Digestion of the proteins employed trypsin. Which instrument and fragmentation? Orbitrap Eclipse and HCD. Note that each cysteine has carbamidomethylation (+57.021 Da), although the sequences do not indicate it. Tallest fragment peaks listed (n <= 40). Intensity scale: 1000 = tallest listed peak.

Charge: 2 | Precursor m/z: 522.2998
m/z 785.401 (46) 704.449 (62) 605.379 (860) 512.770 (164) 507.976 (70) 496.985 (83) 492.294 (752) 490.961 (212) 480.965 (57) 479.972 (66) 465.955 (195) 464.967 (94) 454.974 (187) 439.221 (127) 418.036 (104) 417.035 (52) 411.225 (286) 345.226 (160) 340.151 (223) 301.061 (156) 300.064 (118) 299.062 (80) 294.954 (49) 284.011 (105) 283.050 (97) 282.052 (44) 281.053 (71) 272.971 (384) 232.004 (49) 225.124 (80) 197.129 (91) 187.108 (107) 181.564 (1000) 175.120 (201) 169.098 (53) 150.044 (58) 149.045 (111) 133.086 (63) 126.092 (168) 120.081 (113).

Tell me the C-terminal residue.
That is arginine (R).

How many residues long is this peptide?
8 residues.

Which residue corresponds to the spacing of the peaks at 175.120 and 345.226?
Peak-to-peak difference 170.106; matches lysine (K) with acetylation, residue mass 170.106.

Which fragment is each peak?
y1 175.120; y2 345.226; y3 492.294; y4 605.379; y5 704.449; b2 225.124; b3 340.151; b4 439.221; a2 197.129; a4 411.225; imm. F 120.081; imm. K(ac)-NH3 126.092

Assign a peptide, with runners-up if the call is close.
  (-17.03)-QLDVLFK(+42.01)R (near certain, 99%)

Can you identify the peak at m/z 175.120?
Peak m/z 175.120 -> y1: the last residue (R), charge 1+.

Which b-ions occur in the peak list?
b2, b3 and b4.

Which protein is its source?
3',5'-cyclic-nucleotide phosphodiesterase 2 (PDE2, P06776), residues 75 to 82.

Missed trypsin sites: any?
None were missed.